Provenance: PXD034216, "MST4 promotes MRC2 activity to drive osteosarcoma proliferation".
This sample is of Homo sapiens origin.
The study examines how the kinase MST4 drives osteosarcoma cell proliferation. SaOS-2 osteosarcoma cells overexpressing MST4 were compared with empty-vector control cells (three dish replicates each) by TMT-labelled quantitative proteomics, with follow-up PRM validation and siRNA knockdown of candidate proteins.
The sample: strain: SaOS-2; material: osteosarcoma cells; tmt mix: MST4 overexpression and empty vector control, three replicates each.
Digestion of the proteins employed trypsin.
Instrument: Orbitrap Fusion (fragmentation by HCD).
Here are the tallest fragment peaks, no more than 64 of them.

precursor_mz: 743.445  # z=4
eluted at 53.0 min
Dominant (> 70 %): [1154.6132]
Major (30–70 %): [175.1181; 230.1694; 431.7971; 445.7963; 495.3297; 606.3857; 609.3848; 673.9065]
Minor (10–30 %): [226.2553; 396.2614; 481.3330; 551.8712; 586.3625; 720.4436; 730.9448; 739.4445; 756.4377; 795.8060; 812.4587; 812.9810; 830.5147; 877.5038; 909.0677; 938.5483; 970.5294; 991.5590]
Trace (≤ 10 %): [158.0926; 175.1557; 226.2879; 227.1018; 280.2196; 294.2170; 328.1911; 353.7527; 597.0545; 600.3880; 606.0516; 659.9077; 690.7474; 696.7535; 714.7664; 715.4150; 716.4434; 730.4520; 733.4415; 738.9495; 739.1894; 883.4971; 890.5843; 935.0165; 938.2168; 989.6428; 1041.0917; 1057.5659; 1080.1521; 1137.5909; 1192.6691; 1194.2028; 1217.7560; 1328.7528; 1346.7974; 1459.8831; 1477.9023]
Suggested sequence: (tmt)-K(tmt)FGVVLDEIK(tmt)PSSAPELQAVR, probability 99%
PTMs: a TMT 6/10/11-plex tag on the N-terminus, a TMT 6/10/11-plex tag on K1 and a TMT 6/10/11-plex tag on K10; Elemental formula: C127[13C]12H231N30[15N]3O37; Share of listed intensity explained: 78%; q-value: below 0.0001; Source protein: Coatomer subunit epsilon (COPE, O14579); Neutral mass: 2969.751 Da; Order taken from the database: F2-G3, L17-V20
Peaks accounted for: y1-NH3 (158.0926), y1 (175.1181), int. PE (227.1018), cleaved tag (230.1694), b1^2 (294.2170), b3^2 (396.2614), b4^2 (445.7963), b5^2 (495.3297), b6^2 (551.8712), y5 (586.3625), int. EIK(tmt) (600.3880), b10^3 (606.3857), b7^2 (609.3848), b8^2 (673.9065), b13^3 (696.7535), y6 (715.4150), b14^3 (720.4436), b9^2 (730.4520), parent-NH3^4 (739.1894), parent-NH3^4 13C (739.4445), y12^2 (756.4377), b16^3 (795.8060), y7 (812.4587), y13^2 (812.9810), y14^2 (877.5038), y8 (883.4971), b4 (890.5843), b10^2 (909.0677), y15^2 (935.0165), y9 (970.5294), b5 (989.6428), y16^2 (991.5590), y17^2 (1041.0917), y10 (1057.5659), b14^2 (1080.1521), y11-NH3 (1137.5909), y11 (1154.6132), y20^2 (1192.6691), b7 (1217.7560), b8 (1346.7974), b9 (1459.8831)